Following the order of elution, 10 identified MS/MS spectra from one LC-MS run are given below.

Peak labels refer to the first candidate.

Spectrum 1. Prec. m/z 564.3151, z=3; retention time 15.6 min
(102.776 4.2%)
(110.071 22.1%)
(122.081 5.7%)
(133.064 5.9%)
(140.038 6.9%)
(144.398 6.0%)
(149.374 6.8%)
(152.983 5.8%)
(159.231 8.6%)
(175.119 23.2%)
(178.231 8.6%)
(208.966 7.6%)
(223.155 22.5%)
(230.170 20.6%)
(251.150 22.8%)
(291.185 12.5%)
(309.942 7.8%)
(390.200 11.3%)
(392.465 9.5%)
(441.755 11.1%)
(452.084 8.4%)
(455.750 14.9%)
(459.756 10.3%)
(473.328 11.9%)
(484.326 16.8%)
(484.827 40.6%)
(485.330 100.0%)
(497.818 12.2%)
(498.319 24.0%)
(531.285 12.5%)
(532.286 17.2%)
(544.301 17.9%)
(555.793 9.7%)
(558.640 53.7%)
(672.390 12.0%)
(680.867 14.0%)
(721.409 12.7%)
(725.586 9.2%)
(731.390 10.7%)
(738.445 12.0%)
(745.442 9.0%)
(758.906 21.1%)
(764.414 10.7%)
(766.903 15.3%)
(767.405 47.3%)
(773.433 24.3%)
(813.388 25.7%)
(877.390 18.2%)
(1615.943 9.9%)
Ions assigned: precursor-NH3+++ (558.640) | b5 (773.433) | y1 (175.119) | imm(H) (110.071) | b11++ (758.906) | intact tag (230.170) | b6++ (455.750) | b10++ (680.867) | y4++ (291.185) | b4 (672.390) | y6-NH3 (764.414) | y7++ (459.756) | b8++ (555.793) | a5 (745.442)
Best hit: [TMT6plex]-TQVNTHAEHLRR, probability 99%

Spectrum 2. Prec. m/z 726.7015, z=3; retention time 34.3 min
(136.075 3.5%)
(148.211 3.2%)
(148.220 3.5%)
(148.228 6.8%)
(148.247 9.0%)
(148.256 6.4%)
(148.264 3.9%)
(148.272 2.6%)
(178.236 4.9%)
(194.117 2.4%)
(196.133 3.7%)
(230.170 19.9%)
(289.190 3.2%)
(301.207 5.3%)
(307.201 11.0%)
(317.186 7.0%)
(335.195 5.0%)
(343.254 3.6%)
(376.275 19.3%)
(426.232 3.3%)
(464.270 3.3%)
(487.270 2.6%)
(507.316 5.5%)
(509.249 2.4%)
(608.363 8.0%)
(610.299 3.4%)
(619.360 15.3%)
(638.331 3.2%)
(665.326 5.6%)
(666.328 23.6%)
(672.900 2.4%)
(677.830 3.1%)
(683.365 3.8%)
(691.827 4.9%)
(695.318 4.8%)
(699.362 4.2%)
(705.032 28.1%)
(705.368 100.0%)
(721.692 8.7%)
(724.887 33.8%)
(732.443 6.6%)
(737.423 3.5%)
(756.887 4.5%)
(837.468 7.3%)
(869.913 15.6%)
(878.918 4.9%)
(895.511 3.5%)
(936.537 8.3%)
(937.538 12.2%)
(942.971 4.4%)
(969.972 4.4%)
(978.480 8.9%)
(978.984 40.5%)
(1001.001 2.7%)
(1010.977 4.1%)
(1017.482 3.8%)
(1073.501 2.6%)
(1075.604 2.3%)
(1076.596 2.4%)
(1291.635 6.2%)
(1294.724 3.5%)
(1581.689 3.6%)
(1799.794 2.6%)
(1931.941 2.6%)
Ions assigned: precursor-CH4SO+++ (705.368) | y11-CH4SO++ (724.887) | b4 (666.328) | intact tag (230.170) | y1 (376.275) | y4 (619.360) | y5 (732.443) | b1 (301.207) | y11++ (756.887) | y10++ (683.365) | imm(Y) (136.075) | y6 (895.511) | b2 (464.270) | a4 (638.331)
Best hit: [TMT6plex]-AYSDM[Oxidation]REANYIGADK[TMT6plex], probability 99%

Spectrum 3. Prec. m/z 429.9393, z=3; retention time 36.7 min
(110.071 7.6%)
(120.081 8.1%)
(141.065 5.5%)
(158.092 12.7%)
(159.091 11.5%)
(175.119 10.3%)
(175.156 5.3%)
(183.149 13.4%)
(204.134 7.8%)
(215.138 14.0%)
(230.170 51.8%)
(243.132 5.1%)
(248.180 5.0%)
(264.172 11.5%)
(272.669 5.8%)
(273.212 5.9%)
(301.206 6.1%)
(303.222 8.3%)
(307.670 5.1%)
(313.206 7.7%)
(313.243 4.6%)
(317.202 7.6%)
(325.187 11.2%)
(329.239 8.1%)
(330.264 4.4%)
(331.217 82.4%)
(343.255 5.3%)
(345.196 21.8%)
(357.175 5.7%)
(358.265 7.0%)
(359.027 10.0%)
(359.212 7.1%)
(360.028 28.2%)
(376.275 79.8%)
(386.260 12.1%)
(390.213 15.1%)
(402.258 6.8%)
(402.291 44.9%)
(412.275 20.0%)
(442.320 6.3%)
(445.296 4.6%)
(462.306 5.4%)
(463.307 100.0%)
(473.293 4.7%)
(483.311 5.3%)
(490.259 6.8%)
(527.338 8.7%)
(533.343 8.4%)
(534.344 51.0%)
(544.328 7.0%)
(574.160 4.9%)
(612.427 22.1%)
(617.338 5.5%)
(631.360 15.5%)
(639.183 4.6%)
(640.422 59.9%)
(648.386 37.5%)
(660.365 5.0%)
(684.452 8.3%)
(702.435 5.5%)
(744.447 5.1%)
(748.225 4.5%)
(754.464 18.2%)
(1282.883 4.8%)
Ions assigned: y2 (463.307) | b1 (331.217) | y1 (376.275) | b4 (640.422) | intact tag (230.170) | y3 (534.344) | a2 (402.291) | y4 (648.386) | a4 (612.427) | b2-H2O (412.275) | b5 (754.464) | y4-NH3 (631.360) | internal-PLN (325.187) | b3 (527.338) | a1 (303.222) | y1-H2O (358.265) | y5-NH3 (744.447) | y2-H2O (445.296)
Best hit: [TMT6plex]-TVPLNASK[TMT6plex], probability 99%

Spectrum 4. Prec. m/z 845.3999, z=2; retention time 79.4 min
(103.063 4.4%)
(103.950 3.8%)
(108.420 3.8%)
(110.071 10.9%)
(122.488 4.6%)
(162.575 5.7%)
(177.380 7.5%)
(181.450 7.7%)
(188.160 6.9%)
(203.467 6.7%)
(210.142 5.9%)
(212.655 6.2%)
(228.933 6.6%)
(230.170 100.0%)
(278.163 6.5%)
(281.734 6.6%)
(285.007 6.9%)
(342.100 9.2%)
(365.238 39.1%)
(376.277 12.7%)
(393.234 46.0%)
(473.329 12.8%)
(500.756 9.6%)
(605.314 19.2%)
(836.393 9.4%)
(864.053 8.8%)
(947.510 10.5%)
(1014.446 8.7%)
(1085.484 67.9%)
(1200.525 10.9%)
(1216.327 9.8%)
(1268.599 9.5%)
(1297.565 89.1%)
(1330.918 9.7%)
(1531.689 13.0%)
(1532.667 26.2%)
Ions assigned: intact tag (230.170) | y11 (1297.565) | y9 (1085.484) | b1 (393.234) | a1 (365.238) | b3 (605.314) | y10 (1200.525) | b7 (947.510) | precursor-H2O++ (836.393) | y8 (1014.446)
Best hit: [TMT6plex]-YPDAGLTMNYC[Carbamidomethyl]R, probability 90%

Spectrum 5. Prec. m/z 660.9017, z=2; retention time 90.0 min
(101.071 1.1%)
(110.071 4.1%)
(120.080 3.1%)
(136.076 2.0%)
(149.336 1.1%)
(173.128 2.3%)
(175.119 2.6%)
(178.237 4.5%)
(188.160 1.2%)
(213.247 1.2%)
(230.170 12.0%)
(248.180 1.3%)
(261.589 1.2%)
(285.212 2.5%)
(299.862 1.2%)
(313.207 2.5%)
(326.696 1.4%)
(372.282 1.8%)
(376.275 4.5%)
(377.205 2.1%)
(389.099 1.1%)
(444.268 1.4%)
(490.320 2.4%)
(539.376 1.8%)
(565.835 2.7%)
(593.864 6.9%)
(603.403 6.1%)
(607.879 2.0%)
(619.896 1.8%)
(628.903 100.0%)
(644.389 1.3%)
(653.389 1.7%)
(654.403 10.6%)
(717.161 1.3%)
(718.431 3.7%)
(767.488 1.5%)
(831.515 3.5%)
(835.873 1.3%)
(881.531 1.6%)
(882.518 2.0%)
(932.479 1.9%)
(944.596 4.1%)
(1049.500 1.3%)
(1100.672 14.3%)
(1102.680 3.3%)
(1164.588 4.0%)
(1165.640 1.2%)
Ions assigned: precursor-CH4SO++ (628.903) | intact tag (230.170) | b4-CH4SO (654.403) | y3 (603.403) | y1 (376.275) | y6 (944.596) | y4 (718.431) | y5 (831.515) | y2 (490.320) | b1 (377.205) | b3-CH4SO (539.376) | b6-CH4SO (881.531) | b5-CH4SO (767.488)
Best hit: [TMT6plex]-M[Oxidation]LLDLNK[TMT6plex], probability 90%

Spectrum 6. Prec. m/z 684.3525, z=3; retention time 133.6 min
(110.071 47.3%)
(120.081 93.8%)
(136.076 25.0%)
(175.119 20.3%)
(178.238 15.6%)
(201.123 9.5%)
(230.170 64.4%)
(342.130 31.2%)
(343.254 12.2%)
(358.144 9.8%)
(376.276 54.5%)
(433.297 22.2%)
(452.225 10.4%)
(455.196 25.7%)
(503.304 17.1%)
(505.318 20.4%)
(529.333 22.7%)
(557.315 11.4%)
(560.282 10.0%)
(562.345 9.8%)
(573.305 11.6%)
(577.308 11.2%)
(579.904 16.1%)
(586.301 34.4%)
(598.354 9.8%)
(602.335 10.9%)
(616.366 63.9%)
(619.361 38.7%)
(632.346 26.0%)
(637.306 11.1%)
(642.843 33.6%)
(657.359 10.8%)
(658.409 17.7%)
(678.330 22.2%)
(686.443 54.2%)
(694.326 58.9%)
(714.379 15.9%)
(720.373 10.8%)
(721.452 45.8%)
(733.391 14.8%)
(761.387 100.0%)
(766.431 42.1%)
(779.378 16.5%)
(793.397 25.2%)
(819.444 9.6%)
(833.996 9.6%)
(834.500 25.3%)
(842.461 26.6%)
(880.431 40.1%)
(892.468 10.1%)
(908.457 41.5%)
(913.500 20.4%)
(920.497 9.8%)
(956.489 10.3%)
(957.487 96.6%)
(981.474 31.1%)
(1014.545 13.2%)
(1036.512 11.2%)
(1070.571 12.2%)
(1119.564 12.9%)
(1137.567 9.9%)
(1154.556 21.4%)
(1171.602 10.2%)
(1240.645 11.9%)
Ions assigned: b6 (957.487) | intact tag (230.170) | b3 (616.366) | y6 (694.326) | y8 (880.431) | internal-PED (342.130) | y9 (981.474) | b5 (842.461) | y7 (793.397) | imm(Y) (136.076) | b2 (529.333) | y1 (175.119) | b1 (343.254) | b7 (1070.571) | b9-H2O (1240.645) | y5 (637.306) | y3 (452.225) | b3-H2O (598.354)
Best hit: [TMT6plex]-LWSPEDITSVGNAYNR, probability 99%
Probable co-eluting peptide: [TMT6plex]-TTAEEFQTFFNEK[TMT6plex] (3+, m/z 684.02): y1 (376.276) | b3 (503.304) | y2 (505.318) | y3 (619.361) | b4 (632.346) | b5 (761.387) | y4 (766.431) | b6 (908.457) | y5 (913.500) | y6 (1014.545) | b7 (1036.512) | b8 (1137.567)

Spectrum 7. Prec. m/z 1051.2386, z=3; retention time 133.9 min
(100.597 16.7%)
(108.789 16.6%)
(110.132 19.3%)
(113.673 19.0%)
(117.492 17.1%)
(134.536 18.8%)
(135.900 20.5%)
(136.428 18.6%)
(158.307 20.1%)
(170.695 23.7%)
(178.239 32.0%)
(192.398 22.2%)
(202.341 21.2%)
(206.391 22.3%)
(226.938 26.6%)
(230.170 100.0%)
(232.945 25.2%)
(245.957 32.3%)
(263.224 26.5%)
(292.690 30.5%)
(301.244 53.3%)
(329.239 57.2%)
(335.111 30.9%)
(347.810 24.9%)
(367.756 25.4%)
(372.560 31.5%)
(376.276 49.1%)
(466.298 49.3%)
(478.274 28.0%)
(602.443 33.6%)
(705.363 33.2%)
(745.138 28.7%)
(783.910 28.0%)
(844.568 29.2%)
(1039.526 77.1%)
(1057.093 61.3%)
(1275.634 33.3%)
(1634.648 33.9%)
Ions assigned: intact tag (230.170) | b7 (1039.526) | y16++ (1057.093) | b1 (329.239) | a1 (301.244) | b2 (466.298) | y1 (376.276) | y3 (602.443) | b20++ (1275.634) | b10++ (705.363) | y5 (844.568)
Best hit: [TMT6plex]-VHAVQC[Carbamidomethyl]DVRDPEMVQNTVLELIK[TMT6plex], probability 90%

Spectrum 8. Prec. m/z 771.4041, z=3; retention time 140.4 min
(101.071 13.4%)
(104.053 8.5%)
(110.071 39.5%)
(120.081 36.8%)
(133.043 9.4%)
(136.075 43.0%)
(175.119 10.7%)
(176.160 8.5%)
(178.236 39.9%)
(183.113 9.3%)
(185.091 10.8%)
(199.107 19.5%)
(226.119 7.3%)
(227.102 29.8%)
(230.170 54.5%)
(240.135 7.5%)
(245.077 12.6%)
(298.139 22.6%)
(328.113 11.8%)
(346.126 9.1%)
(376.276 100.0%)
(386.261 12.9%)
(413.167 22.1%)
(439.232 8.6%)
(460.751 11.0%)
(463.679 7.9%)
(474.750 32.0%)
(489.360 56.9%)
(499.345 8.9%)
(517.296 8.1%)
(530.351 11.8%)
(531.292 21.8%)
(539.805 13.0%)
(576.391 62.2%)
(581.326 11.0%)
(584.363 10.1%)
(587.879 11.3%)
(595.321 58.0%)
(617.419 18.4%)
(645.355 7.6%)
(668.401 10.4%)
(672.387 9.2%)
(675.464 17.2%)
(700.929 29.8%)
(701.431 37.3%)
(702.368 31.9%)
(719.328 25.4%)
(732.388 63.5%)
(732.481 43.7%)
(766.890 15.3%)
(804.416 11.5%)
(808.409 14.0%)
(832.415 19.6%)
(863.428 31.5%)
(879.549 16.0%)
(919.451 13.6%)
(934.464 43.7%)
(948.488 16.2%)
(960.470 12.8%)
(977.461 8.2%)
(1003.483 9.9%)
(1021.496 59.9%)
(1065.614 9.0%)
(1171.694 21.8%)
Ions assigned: y1 (376.276) | b5 (732.388) | y3 (576.391) | b8 (1021.496) | y2 (489.360) | intact tag (230.170) | y5 (732.481) | b7 (934.464) | imm(F) (120.081) | b6 (863.428) | internal-PEA (298.139) | internal-PEAD (413.167) | y4 (675.464) | y6 (879.549) | b8-H2O (1003.483) | y8 (1065.614) | imm(M) (104.053)
Best hit: [TMT6plex]-GPSFNMASPEADFGVSLK[TMT6plex], probability 99%

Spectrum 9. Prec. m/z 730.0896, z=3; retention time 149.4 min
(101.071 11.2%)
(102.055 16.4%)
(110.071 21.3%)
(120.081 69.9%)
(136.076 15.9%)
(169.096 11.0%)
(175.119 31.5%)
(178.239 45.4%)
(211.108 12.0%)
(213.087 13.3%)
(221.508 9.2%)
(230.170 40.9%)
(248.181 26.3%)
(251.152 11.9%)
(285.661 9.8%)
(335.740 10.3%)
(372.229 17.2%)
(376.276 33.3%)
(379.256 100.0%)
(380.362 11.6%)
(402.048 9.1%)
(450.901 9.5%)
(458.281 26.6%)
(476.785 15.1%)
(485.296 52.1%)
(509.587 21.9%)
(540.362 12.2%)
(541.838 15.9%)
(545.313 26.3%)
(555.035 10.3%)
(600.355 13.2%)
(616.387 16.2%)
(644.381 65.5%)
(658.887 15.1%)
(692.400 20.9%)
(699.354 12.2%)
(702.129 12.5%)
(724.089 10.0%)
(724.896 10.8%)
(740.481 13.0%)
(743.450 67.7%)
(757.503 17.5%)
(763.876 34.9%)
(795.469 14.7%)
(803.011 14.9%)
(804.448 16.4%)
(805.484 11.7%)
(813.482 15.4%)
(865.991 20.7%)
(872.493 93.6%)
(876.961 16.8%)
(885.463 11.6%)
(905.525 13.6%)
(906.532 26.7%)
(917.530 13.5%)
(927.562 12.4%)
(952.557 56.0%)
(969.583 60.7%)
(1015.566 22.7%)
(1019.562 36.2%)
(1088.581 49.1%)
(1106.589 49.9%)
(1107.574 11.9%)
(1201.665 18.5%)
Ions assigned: y6++ (379.256) | b6 (872.493) | imm(F) (120.081) | b5 (743.450) | b4 (644.381) | y8 (969.583) | y8-NH3 (952.557) | y8++ (485.296) | b8 (1106.589) | b8-H2O (1088.581) | intact tag (230.170) | b7 (1019.562) | y1 (175.119) | b2 (458.281) | b3 (545.313) | y15++ (865.991) | b9-H2O (1201.665) | y6 (757.503) | imm(E) (102.055) | a4 (616.387) | y9++ (541.838) | y8-NH3++ (476.785) | y11++ (658.887) | internal-PD (213.087) | y6-NH3 (740.481) | y4-NH3 (540.362) | y5++ (335.740) | precursor-H2O+++ (724.089)
Best hit: [TMT6plex]-LDSVVEFSIPDSLLIRR, probability 99%

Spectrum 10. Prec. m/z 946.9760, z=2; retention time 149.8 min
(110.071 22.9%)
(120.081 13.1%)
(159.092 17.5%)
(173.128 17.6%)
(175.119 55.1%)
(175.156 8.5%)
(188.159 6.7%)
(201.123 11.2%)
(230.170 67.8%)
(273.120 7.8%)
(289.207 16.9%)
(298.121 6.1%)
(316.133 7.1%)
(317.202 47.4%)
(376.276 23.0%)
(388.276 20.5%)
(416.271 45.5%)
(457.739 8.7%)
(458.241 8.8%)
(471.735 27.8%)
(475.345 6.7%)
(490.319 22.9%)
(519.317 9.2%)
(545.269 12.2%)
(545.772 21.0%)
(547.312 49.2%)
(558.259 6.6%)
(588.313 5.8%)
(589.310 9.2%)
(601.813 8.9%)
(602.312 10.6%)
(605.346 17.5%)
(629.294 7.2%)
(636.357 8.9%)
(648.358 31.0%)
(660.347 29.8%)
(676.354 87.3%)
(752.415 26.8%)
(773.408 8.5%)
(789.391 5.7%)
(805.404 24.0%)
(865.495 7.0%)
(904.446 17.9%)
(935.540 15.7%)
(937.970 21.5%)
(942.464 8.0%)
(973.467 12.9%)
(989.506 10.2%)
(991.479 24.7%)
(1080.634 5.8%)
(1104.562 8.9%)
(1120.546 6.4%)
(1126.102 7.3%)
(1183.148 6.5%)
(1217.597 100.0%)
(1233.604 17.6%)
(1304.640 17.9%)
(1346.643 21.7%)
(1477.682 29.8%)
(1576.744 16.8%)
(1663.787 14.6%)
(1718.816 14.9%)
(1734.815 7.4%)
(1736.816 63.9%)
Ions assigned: y10 (1217.597) | b4 (676.354) | intact tag (230.170) | y1 (175.119) | b3 (547.312) | b1 (317.202) | b2 (416.271) | a4 (648.358) | y12 (1477.682) | y5 (660.347) | b7 (991.479) | y11 (1346.643) | precursor-H2O++ (937.970) | a2 (388.276) | b6 (904.446) | b10 (1304.640) | b9 (1233.604) | internal-SL-CO (173.128) | imm(W) (159.092) | a1 (289.207) | y13 (1576.744) | b7-H2O (973.467) | internal-SL (201.123) | y8 (989.506) | a3 (519.317) | y4 (589.310) | b8 (1104.562) | b5 (773.408) | y2-NH3 (273.120) | internal-PMSLEA (629.294) | internal-PMS (316.133) | internal-PMSLE (558.259) | y9 (1120.546) | internal-PMS-H2O (298.121) | y6 (789.391)
Best hit: [TMT6plex]-SVMEPMSLEAWLDR, probability 99%

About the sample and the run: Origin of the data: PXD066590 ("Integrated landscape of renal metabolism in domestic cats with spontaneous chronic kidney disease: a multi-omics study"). The origin of the sample is Felis catus. Experimental condition: material: kidney medulla. Digestion was done with trypsin. The instrument in this experiment was Orbitrap Fusion Lumos.